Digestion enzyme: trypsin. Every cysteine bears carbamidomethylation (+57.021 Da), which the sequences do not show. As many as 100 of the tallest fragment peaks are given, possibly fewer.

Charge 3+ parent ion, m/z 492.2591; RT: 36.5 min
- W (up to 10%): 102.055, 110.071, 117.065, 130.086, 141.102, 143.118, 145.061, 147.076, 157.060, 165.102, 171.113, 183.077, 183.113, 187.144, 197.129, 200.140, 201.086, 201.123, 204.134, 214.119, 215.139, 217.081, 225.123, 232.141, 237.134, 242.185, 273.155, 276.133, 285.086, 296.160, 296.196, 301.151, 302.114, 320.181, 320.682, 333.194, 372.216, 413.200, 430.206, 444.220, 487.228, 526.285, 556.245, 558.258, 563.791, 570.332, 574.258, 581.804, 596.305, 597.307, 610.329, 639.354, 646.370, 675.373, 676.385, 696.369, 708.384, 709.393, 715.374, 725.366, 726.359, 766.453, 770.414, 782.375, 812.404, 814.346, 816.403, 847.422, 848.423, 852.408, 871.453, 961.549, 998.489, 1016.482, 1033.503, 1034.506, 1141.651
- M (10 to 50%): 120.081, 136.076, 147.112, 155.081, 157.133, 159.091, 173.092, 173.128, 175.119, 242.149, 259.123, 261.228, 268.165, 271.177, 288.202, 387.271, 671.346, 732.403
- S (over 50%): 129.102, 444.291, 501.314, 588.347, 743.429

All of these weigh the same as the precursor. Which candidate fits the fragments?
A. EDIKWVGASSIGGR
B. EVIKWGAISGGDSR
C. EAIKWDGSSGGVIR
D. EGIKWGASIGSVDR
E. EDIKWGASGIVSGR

EAIKWDGSSGGVIR, listed as C. Matching b and y ions: 2 for A, 1 for B, 12 for C, 2 for D and 5 for E.

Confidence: 99%
Identified fragments: 501.314: y5; 588.347: y6; 444.291: y4; 288.202: y2; 175.119: y1; 173.092: a2; 387.271: y3; 159.091: W immonium; 732.403: y8; 271.177: y2-NH3; 145.061: int(GS); 487.228: int(KWDG); 1034.506: y10 M+1; 1033.503: y10; 444.220: b8^2; 183.077: b2-H2O; 782.375: b7-H2O; 715.374: y8-NH3; 610.329: b5-H2O; 102.055: a1; 675.373: y7; 201.086: b2; 242.185: int(IK); 430.206: int(KWD); 117.065: int(GS-CO); 1016.482: y10-NH3; 301.151: int(SGGV); 570.332: y6-H2O; 296.160: b3-H2O; 214.119: int(GGV); 725.366: b6-H2O; 847.422: y9; 302.114: int(WD)